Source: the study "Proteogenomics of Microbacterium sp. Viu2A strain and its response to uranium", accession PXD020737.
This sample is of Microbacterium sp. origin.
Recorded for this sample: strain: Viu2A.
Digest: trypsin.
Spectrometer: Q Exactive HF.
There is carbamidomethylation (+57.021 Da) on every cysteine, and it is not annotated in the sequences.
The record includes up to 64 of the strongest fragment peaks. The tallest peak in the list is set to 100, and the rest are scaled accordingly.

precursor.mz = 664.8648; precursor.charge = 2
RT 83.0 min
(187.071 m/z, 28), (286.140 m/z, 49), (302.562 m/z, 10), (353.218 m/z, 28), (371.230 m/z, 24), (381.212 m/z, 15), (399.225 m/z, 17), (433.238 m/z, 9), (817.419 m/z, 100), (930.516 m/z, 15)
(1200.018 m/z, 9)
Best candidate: EGVIIPWTTQGK
Confidence: probable, 90%
Next best: none found
Calculated monoisotopic mass: 1327.7136 Da; Intensity explained: 84%; Cleavages seen: 5 of 11; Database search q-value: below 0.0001; Protein match: UvrABC system protein A (uvrA, A0AAJ5VDV8)
Peak assignments:
m/z 817.419: y7
m/z 286.140: b3
m/z 187.071: b2
m/z 371.230: a4
m/z 399.225: b4
m/z 381.212: b4-H2O
m/z 930.516: y8
m/z 433.238: y4